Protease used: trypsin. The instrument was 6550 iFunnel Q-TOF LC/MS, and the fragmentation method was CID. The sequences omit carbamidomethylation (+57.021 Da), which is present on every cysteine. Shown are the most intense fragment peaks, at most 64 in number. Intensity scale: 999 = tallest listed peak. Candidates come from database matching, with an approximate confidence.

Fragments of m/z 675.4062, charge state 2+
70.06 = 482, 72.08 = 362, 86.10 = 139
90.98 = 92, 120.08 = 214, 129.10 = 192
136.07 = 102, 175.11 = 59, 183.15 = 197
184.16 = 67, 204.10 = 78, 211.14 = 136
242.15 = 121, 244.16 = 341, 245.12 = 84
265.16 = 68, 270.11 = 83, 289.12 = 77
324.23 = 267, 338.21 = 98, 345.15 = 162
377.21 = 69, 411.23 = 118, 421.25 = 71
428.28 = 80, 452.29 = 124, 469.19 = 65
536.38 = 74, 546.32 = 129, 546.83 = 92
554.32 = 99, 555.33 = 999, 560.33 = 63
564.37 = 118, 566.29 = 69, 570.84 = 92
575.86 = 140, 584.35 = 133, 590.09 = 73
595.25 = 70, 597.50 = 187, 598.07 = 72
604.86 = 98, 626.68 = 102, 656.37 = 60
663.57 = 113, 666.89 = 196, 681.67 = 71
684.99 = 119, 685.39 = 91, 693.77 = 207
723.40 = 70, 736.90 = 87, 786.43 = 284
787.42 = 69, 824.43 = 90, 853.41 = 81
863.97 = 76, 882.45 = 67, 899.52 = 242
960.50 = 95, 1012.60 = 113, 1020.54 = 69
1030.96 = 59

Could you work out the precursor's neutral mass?
1348.798 Da, from (m/z − 1.00728) × 2.

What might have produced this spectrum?
1. (+27.99)-LVPLLTEAGALPK: fairly high, 85%

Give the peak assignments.
imm(P) 70.06 | imm(V) 72.08 | imm(L/I) 86.10 | PL-CO internal 183.15 | PL internal 211.14 | GAL internal 242.15 | y2 244.16 | PLL internal 324.23 | b3 338.21 | y4 428.28 | a5 536.38 | y11-H2O++ 546.32 | y11-NH3++ 546.83 | y11++ 555.33 | b5 564.37 | y12++ 604.86 | prec-NH3++ 666.89 | y7 685.39 | y8 786.43 | y9 899.52 | y10 1012.60

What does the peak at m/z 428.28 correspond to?
The ion y4 accounts for m/z 428.28: the last 4 residues (ALPK), charge 1+.

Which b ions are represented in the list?
b3 and b5.

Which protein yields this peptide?
Glutaredoxin (X2C0H0), residues 11 to 23.

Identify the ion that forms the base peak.
The ion observed at m/z 555.33 is y11++. It represents the last 11 residues (PLLTEAGALPK), charge 2+.